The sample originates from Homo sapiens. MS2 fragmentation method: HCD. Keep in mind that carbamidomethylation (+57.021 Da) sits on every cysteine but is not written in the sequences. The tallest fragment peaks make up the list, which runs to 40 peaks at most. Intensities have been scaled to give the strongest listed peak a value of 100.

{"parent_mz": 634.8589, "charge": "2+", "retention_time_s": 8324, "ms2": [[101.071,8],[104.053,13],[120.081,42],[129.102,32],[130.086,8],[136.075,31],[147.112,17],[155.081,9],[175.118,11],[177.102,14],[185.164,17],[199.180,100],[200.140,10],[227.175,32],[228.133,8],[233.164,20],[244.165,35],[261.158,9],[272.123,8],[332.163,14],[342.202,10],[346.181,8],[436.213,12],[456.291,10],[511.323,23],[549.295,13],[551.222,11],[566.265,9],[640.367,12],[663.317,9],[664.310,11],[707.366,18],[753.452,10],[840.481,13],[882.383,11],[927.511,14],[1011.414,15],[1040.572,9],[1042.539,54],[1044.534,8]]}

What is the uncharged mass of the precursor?
That works out to 1267.703 Da: (m/z − 1.00728) × 2.

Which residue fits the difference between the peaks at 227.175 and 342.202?
A difference of 115.027 is observed; it matches aspartate (D), residue mass 115.027.

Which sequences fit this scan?
LLDSSLEGPLPK (prob. 99%)

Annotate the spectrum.
129.102 → y1-H2O
130.086 → y1-NH3
147.112 → y1
155.081 → internal GP
199.180 → a2
227.175 → b2
244.165 → y2
342.202 → b3
511.323 → y5
640.367 → y6
753.452 → y7
840.481 → y8
927.511 → y9
1042.539 → y10

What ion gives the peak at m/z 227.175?
Peak m/z 227.175 -> b2: the first 2 residues (LL), charge 1+.

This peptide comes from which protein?
Symplekin (SYMPK, Q92797), residues 1218 to 1229.

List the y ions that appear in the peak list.
y1, y2, y5, y6, y7, y8, y9 and y10.